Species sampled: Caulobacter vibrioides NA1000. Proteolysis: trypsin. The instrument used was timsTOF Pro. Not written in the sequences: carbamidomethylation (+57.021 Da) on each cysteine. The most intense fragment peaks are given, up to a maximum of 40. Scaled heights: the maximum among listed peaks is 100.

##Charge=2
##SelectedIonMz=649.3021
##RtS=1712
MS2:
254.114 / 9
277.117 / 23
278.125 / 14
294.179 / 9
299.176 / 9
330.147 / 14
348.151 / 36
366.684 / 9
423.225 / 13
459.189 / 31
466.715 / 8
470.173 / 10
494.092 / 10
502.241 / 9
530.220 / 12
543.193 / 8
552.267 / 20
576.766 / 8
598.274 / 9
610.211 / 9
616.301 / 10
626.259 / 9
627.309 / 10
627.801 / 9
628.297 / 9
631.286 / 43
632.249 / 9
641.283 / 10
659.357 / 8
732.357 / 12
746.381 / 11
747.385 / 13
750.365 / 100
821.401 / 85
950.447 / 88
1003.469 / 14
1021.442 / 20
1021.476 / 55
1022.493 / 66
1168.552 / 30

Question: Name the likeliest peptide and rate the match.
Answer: {"EFAEATPEFEK": 0.98}

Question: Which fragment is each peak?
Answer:
y3 423.23
y4 552.27
y6 750.37
y7 821.40
y8 950.45
y9 1021.48
y10 1168.55
b2 277.12
b3 348.15
y6-H2O 732.36
y6-H2O++ 366.68
y8-H2O++ 466.72
y9-H2O 1003.47
y9-H2O++ 502.24
b3-H2O 330.15
b4-H2O 459.19
b5-H2O 530.22

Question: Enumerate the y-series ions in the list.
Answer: y3, y4, y6, y7, y8, y9 and y10.

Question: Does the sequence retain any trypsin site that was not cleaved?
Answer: Zero missed sites.

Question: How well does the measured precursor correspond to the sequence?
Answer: Referenced to the computed m/z of 649.3010, the error is +1.7 ppm.